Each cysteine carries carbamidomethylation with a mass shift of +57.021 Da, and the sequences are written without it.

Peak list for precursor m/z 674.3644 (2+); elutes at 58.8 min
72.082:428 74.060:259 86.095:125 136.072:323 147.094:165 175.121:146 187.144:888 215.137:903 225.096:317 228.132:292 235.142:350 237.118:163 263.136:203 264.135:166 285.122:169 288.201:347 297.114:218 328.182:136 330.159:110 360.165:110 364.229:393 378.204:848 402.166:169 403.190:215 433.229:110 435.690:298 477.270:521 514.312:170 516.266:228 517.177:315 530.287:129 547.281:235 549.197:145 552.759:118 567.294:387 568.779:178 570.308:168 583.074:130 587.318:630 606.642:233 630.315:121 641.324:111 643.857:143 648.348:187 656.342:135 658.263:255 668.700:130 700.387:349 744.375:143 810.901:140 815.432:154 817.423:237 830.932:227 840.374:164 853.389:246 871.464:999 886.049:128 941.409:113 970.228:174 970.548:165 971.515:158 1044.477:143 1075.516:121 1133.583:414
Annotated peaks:
  72.08 imm V
  74.06 a1
  86.10 imm L/I
  175.12 y1
  187.14 a2
  215.14 b2
  288.20 y2
  378.20 b3
  477.27 b4
  567.29 y10(2+)
  587.32 y5
  630.32 b6-H2O
  648.35 b6
  700.39 y6
  871.46 y8
  970.55 y9
  1133.58 y10
Candidate: TIYVGNLPSDIR
How sure: 99%
Also possible: nothing close
Molecular formula: C60H98N16O19
Calculated monoisotopic mass: 1346.7194 Da
Intensity explained: 46%
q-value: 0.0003
From protein: Serine/arginine-rich splicing factor 1 (L484_003257, W9RYT8)

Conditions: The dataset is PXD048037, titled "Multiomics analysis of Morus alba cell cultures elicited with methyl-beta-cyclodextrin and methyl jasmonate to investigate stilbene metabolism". The origin of the sample is Morus alba. Morus alba cell suspension cultures were elicited with methyl-beta-cyclodextrin plus methyl jasmonate to study stilbene biosynthesis. Elicited and control cultures were sampled over a time course, and label-free proteomics was run at 24, 48 and 72 hours alongside RNA-seq used to reannotate the genome. Sample conditions: material: suspension culture cells; extract: total protein, phenol extraction, tryptic digest; treatment: control (unelicited); time: 72 h. Protein cleavage by trypsin. Instrument: 6550 iFunnel Q-TOF LC/MS, CID.